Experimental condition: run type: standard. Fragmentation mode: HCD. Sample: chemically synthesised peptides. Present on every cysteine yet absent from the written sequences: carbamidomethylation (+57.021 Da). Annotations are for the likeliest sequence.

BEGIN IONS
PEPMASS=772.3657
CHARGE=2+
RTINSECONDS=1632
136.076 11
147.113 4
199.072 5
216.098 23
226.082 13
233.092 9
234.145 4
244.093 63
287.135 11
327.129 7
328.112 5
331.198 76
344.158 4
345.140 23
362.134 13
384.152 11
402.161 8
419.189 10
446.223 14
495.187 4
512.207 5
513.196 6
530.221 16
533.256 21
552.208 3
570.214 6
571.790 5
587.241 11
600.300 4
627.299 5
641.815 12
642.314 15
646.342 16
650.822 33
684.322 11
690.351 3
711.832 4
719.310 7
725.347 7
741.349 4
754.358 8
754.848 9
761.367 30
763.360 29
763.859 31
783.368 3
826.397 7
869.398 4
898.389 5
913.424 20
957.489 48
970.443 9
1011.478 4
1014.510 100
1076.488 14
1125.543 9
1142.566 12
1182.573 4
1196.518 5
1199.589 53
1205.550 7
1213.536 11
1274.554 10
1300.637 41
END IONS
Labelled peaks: 147.113 = y(1); 216.098 = a(2); 226.082 = b(2)-18; 234.145 = y(2); 244.093 = b(2); 287.135 = int. TGQ; 327.129 = b(3)-18; 328.112 = b(3)-17; 331.198 = y(3); 344.158 = int. TGQG; 345.140 = b(3); 384.152 = b(4)-18; 402.161 = b(4); 446.223 = y(4); 512.207 = b(5)-18; 513.196 = b(5)-17; 530.221 = b(5); 533.256 = y(5); 570.214 = b(6)-17; 571.790 = y(11)^2; 587.241 = b(6); 600.300 = y(12)^2; 627.299 = int. PVDLSD; 641.815 = y(13)-18^2; 642.314 = y(13)-17^2; 646.342 = y(6); 650.822 = y(13)^2; 761.367 = y(7); 763.360 = prec-18^2; 763.859 = prec-18^2 iso1; 783.368 = b(8); 898.389 = b(9); 957.489 = y(9); 1011.478 = b(10); 1014.510 = y(10); 1125.543 = y(11)-17; 1142.566 = y(11); 1182.573 = y(12)-17; 1199.589 = y(12); 1213.536 = b(12); 1300.637 = y(13)
Leading candidate: NETGQGPVDLSDPSK
Probability correct: 99%
Could also be: -
Chemical formula: C63H102N18O27
Monoisotopic mass: 1542.7162 Da
Precursor error: +0.4 ppm
Share of listed intensity explained: 81%
Bonds covered: 12 of 14
Observed mass: 1542.717 Da